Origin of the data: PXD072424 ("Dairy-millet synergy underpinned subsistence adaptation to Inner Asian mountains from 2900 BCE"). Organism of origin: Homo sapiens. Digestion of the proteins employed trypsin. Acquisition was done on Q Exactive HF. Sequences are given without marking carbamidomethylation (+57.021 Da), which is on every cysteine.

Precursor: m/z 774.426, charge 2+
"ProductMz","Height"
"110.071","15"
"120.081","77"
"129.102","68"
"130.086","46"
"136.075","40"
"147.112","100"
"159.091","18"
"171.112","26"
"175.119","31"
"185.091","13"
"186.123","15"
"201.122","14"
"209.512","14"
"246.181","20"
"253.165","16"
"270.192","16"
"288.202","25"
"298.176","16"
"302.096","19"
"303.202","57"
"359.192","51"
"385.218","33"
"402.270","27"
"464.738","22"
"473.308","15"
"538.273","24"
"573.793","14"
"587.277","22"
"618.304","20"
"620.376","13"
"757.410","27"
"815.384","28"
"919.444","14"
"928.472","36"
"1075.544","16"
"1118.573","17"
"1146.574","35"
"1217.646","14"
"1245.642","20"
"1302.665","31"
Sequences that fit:
- LRN(deam)SDVEIFAVGVK [confident]
PTMs: deamidation on N3
Chemical formula: C69H114N18O22
Intensity explained: 69%
Bond coverage: 10 of 13
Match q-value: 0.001
Species: Homo sapiens
Residues the ladder does not order: L1-R2, S4-D5, V6-E7
Ion assignments: 120.081 (imm. F), 129.102 (y1-H2O), 130.086 (y1-NH3), 147.112 (y1), 171.112 (AV internal), 246.181 (y2), 253.165 (b2-NH3), 270.192 (b2), 303.202 (y3), 385.218 (b3), 402.270 (y4), 464.738 (b8++), 473.308 (y5), 538.273 (b9++), 573.793 (b10++), 587.277 (b5), 620.376 (y6), 815.384 (b7), 928.472 (b8), 1075.544 (b9), 1146.574 (b10), 1217.646 (a11), 1245.642 (b11), 1302.665 (b12)